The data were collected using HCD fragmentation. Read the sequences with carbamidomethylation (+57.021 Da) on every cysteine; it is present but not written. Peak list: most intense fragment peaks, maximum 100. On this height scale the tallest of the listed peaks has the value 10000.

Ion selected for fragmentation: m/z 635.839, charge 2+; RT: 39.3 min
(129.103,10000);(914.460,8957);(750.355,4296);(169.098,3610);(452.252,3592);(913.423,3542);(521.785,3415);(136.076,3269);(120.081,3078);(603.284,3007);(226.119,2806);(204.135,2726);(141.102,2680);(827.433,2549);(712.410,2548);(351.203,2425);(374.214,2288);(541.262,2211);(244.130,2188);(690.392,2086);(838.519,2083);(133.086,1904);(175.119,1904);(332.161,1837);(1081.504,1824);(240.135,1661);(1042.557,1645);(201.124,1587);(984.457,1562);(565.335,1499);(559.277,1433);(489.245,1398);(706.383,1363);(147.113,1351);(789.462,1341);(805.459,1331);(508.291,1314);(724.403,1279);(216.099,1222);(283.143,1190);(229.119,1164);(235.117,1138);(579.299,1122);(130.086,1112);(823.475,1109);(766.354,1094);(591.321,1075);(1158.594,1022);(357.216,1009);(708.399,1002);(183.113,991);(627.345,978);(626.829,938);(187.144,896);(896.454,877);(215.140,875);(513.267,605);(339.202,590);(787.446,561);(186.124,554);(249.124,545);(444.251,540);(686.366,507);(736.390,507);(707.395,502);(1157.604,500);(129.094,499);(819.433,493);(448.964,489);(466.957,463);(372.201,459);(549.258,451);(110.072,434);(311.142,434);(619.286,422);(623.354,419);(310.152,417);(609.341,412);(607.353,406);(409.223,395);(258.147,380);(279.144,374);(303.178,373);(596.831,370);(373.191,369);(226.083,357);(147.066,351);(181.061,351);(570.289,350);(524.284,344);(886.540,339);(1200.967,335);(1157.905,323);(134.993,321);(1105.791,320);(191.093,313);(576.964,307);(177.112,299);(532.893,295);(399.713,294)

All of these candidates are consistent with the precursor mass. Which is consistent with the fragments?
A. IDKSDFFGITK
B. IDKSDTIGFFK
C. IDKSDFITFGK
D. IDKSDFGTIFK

Candidate C. b and y ions that find a matching peak: 13 for A, 13 for B, 17 for C and 14 for D.

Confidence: 99%
Peak assignments:
imm(F)	120.081
y1-H2O	129.103
y1-NH3	130.086
y1	147.113
y2-H2O	186.124
a2	201.124
y2	204.135
b2	229.119
b3-H2O	339.202
y3	351.203
b3	357.216
b4	444.251
y4	452.252
y9-NH3^2+	513.267
y9^2+	521.785
b5-H2O	541.262
b5	559.277
y5	565.335
y10-H2O^2+	570.289
y10^2+	579.299
parent-H2O^2+	626.829
y6	712.410
b7	819.433
y7	827.433
y8-H2O	896.454
y8	914.460
y9	1042.557
y10	1157.604